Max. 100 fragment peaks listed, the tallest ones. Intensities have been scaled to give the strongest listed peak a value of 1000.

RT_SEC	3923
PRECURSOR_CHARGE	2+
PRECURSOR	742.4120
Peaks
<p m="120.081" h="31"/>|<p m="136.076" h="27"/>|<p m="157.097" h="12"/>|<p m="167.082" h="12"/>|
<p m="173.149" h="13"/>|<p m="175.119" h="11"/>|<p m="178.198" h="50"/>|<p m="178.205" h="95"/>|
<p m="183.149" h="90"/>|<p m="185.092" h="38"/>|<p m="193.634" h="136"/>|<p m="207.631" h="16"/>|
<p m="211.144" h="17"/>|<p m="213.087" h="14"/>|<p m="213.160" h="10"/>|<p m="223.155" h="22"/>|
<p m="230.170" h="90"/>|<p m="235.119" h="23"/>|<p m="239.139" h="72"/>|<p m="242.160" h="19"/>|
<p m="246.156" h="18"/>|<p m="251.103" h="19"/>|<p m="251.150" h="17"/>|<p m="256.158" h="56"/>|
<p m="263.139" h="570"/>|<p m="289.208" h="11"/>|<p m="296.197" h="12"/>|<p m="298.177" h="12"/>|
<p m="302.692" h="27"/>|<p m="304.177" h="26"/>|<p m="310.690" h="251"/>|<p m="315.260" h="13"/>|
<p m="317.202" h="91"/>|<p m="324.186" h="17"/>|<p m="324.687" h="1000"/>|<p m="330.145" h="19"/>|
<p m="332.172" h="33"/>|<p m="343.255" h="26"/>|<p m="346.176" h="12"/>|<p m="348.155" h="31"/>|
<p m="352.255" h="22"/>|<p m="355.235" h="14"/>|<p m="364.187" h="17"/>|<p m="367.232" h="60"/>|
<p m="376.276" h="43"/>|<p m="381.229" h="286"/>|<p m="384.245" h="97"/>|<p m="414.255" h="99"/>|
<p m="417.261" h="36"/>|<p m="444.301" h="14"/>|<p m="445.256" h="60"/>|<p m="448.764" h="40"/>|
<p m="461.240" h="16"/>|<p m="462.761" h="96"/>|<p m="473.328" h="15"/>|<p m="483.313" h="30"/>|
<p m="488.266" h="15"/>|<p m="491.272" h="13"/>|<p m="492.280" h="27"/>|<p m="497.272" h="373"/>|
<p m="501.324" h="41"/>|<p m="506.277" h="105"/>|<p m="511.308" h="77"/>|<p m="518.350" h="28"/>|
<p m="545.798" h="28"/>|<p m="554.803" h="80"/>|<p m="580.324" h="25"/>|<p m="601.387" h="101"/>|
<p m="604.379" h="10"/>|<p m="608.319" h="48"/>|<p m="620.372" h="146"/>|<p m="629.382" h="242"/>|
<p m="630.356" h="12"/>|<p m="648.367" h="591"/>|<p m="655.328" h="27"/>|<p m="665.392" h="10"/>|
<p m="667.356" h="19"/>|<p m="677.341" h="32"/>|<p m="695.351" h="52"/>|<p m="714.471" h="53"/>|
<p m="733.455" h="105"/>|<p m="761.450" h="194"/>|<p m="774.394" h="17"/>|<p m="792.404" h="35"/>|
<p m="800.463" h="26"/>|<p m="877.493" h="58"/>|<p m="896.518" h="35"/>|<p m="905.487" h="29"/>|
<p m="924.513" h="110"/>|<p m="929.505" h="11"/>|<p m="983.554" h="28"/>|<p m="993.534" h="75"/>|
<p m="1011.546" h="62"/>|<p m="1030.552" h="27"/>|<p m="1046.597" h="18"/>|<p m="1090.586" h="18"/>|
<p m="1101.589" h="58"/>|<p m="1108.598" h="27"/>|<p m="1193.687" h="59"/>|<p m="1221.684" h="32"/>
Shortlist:
1. [TMT6plex]-SPPHIYSPIPF, probability 0.99
Modifications: a TMT 6/10/11-plex tag on the N-terminus; Theoretical neutral mass: 1482.8074 Da; Precursor mass error: +1.4 ppm; Protein: Lanosterol 14-alpha demethylase (Cyp51a1, Q8K0C4); Species: Mus musculus; Order not fixed by the main ion series: P10-F11
Ion assignments:
  120.081 imm(F)
  136.076 imm(Y)
  157.097 internal SP-CO
  167.082 internal SP-H2O
  183.149 internal PI-CO
  185.092 internal SP
  211.144 internal PI
  223.155 internal HI-CO
  230.170 tag ion
  235.119 internal PH
  251.103 internal YS
  251.150 internal HI
  263.139 y2
  289.208 a1
  298.177 internal SPI
  317.202 b1
  330.145 internal YSP-H2O
  332.172 internal PPH
  346.176 internal IYS-H2O
  348.155 internal YSP
  364.187 internal IYS
  381.229 b5++
  414.255 b2
  445.256 internal PPHI
  461.240 internal IYSP
  462.761 b6++
  483.313 a3
  497.272 b7-H2O++
  506.277 b7++
  511.308 b3
  545.798 b8-H2O++
  554.803 b8++
  608.319 internal PPHIY
  620.372 a4
  630.356 b4-H2O
  648.367 b4
  695.351 internal PPHIYS
  733.455 a5
  761.450 b5
  896.518 a6
  924.513 b6
  983.554 a7
  993.534 b7-H2O
  1011.546 b7
  1090.586 b8-H2O
  1108.598 b8
  1193.687 a9
  1221.684 b9

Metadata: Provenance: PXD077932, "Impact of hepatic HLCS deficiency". The sample material stems from Mus musculus. The sample: run type: fraction series; material: liver; genotype: Hlcs floxed; time: 24 h fasted; tmt mix: eGFP-injected control and iCre-injected Hlcs liver knockout; fraction: 7. enzyme=trypsin. Tandem mass spectra were obtained on Orbitrap Fusion Lumos by means of HCD fragmentation.